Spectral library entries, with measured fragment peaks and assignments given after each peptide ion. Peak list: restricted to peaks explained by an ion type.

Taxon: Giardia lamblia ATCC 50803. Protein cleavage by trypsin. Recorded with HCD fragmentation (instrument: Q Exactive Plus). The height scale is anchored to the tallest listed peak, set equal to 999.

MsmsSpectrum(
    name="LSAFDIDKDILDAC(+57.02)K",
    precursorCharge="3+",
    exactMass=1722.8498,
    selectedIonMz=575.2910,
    peaks=[(120.081,999,"Imm-F"),(129.102,530,"y1-H2O"),(130.086,205,"y1-NH3"),(133.043,122,"Imm-C(cam)"),(147.113,359,"y1"),(173.128,409,"a2"),(183.113,243,"b2-H2O"),(201.123,446,"b2"),(244.165,375,"a3"),(254.149,142,"b3-H2O"),(307.143,148,"y2"),(334.140,181,"int. AFD"),(378.179,201,"y3"),(421.172,97,"int. SAFD"),(493.208,164,"y4"),(595.809,138,"y10(2+)"),(606.286,154,"y5"),(653.323,169,"y11(2+)"),(726.856,191,"y12(2+)"),(762.372,212,"b7"),(805.889,381,"y14(2+)"),(834.404,138,"y7"),(962.506,128,"y8"),(1077.521,177,"y9")]
)
How sure: almost certain, 99%